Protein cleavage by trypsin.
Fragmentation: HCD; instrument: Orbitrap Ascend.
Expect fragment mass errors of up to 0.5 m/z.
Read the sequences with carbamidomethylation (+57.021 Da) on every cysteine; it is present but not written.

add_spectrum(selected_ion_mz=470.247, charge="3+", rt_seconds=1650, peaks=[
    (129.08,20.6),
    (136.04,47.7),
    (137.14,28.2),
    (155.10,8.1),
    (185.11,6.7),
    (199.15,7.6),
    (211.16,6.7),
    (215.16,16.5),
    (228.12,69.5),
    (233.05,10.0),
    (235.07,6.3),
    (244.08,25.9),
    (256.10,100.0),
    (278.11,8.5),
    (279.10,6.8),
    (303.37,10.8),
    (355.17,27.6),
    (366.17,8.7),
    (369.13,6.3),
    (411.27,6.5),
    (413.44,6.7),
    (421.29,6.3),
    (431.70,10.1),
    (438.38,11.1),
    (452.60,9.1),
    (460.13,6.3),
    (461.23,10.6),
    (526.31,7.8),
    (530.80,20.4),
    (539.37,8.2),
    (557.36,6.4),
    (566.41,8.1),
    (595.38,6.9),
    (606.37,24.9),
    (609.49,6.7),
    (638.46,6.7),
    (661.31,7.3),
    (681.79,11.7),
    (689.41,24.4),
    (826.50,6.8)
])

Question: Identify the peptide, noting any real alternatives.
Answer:
* YNAPTSHVTPSVK[Label:13C(6)15N(2)] (confident, 99%)

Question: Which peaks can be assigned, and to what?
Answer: 136.04 imm. Y; 530.80 y10^2; 438.38 y4; 431.70 y8^2; 278.11 b2; 539.37 y5; 155.10 y1; 566.41 y11^2; 638.46 y6; 557.36 y11-H2O^2; 421.29 y4-NH3

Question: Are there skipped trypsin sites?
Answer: Zero.

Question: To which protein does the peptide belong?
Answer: C-Jun-amino-terminal kinase-interacting protein 4 (SPAG9, O60271), residues 578 to 590.